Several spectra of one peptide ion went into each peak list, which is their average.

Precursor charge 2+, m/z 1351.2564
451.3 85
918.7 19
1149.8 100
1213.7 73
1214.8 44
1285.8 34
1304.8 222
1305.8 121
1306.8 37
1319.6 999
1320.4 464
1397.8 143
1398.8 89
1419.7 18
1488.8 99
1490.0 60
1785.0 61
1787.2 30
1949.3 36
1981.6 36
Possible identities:
1. (itraq8)-VVPGFLGGSADLASSNM(ox)TLLK(itraq8) | 0.90
PTMs: an iTRAQ 8-plex tag on the N-terminus, oxidation on M17 and an iTRAQ 8-plex tag on K21
Chemical formula: C106[13C]14H201N29[15N]2O36S
Calculated monoisotopic mass: 2700.4982 Da
Intensity explained: 40%
Organism: Arabidopsis thaliana
Order taken from the database: V2-L6, G7-D11, L12-A13, S14-L20
Peak assignments: 451.3: y1, 1149.8: y20^2, 1213.7: y8, 1214.8: y8 13C, 1304.8: b11, 1305.8: b11 13C, 1397.8: y10, 1398.8: y10 13C, 1488.8: b13, 1490.0: b13 13C, 1785.0: y15

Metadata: Species of origin: Arabidopsis thaliana. The experiment used CID for fragmentation. Fragment m/z values are accurate only to about 0.5.